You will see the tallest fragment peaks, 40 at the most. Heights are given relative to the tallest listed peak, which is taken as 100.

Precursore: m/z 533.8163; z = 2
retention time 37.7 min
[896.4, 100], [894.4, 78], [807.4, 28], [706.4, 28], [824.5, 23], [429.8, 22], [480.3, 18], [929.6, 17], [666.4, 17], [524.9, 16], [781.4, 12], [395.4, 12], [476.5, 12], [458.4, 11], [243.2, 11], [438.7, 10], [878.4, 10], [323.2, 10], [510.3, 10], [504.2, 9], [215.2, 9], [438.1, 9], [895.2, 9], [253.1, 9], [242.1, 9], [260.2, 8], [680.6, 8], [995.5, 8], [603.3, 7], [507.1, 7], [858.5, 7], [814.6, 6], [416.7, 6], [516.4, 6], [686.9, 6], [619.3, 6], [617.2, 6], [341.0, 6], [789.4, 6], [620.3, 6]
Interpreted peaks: 260.2 y(2), 814.6 y(7), 929.6 y(8), 253.1 b(2), 706.4 b(6), 807.4 b(7), 242.1 y(2)-H2O, 243.2 y(2)-NH3, 789.4 b(7)-H2O, 524.9 parent-H2O++
Likeliest peptide: HDVLLQTLK
Probability: 98%
Next best: nothing close
Chemical formula: C48H83N13O14; Monoisotopic mass: 1065.6182 Da; Precursor mass error: -0.2 ppm; Share of listed intensity explained: 23%; Cleavages seen: 4 of 8; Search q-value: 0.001; Organism: Mus musculus; Observed mass: 1065.618 Da; Order not shown by the fragments: V3-Q6, L8-K9

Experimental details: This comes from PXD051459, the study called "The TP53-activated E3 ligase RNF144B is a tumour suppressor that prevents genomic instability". Taxon: Mus musculus. The study asks which proteins the TP53 target E3 ubiquitin ligase RNF144B controls during suppression of transformation. Oncogene-expressing (E1A and HRas G12V) mouse embryonic fibroblasts carrying a control shRNA against Renilla luciferase or an shRNA against Rnf144b were compared by label-free steady-state proteomics in three biological replicates each. Sample conditions: material: oncogene-expressing (E1A, HRas G12V) mouse embryonic fibroblasts; genotype: control shRNA (Renilla); medium: DMEM with 10% FBS. Proteins were subjected to digestion with trypsin. Precursors were fragmented using HCD; instrument: Orbitrap Eclipse. Low-resolution MS/MS; allow 0.5 m/z on fragment masses.